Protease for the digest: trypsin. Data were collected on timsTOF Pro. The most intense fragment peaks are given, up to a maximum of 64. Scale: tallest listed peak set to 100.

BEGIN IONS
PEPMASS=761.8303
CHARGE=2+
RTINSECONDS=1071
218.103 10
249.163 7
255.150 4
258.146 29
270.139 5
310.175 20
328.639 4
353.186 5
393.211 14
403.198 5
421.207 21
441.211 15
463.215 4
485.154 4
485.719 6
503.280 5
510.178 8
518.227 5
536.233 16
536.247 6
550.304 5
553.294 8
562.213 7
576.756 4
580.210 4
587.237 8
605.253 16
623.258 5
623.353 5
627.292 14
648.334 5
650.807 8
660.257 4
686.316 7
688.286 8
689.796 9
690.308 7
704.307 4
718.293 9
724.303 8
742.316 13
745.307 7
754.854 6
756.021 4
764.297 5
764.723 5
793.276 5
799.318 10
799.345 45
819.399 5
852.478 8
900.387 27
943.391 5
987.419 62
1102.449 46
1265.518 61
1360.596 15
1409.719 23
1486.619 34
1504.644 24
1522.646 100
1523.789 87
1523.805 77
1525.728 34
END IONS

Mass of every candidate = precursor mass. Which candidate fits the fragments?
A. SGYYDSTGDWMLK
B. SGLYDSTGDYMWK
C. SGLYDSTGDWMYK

Candidate C, SGLYDSTGDWMYK.

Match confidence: 0.99
Fragment ions: y2 at 310.175, y3 at 441.211, y4 at 627.292, y5 at 742.316, y6 at 799.345, y7 at 900.387, y8 at 987.419, y9 at 1102.449, y10 at 1265.518, y11^2 at 689.796, b3 at 258.146, b4 at 421.207, b5 at 536.233, b6 at 623.258, b7 at 724.303, y11-H2O at 1360.596, b4-H2O at 403.198, b5-H2O at 518.227, b6-H2O at 605.253, a4 at 393.211, prec at 1522.646